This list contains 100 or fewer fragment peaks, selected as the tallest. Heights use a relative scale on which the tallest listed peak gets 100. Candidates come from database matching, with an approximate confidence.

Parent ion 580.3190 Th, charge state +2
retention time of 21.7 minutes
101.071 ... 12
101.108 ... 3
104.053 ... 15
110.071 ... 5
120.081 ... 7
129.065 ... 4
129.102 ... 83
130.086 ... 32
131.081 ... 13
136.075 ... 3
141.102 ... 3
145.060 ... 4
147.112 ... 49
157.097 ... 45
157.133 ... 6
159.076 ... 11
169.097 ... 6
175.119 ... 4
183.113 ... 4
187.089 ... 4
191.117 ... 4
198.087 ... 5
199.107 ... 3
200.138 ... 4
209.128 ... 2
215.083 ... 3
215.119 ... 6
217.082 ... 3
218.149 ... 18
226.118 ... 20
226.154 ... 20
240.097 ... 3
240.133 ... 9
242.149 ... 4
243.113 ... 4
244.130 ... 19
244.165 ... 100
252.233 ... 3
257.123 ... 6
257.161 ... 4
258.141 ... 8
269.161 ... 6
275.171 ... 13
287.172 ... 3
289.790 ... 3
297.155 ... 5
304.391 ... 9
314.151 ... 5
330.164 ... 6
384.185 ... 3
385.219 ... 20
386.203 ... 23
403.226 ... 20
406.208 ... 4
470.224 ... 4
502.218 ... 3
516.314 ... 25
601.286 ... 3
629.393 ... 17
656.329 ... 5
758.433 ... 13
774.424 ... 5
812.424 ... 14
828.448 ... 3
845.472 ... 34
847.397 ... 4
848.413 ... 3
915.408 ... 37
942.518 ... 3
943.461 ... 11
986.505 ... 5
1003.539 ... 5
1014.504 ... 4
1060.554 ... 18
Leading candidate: VGSASELIQQK
Estimated probability: 99%
Modifications: none
Elemental formula: C49H86N14O18
Theoretical neutral mass: 1158.6245 Da
Precursor mass error: -0.9 ppm
Explained intensity: 59%
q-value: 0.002
Source protein: RNA helicase (PCOR1329_LOCUS44222, A0ABN9U1S2)
Protein positions: 257-267
Order not shown by the fragments: none
Peak assignments: {"101.071": "imm Q", "101.108": "imm K", "129.102": "a2", "130.086": "y1-NH3", "131.081": "int(SA-CO)", "145.060": "int(GS)", "147.112": "y1", "157.097": "b2", "159.076": "int(SA)", "217.082": "int(SE)", "226.118": "b3-H2O", "242.149": "int(IQ)", "244.130": "b3", "257.123": "int(QQ)", "257.161": "y2-H2O", "258.141": "y2-NH3", "275.171": "y2", "297.155": "b4-H2O", "330.164": "int(SEL)", "384.185": "b5-H2O", "385.219": "y3-H2O", "386.203": "y3-NH3", "403.226": "y3", "516.314": "y4", "629.393": "y5", "758.433": "y6", "828.448": "y7-NH3", "845.472": "y7", "986.505": "y9-NH3", "1003.539": "y9", "1060.554": "y10"}

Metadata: Organism(s): Prorocentrum donghaiense. The digest was prepared with trypsin. MS instrument: Q Exactive HF | fragmentation: HCD.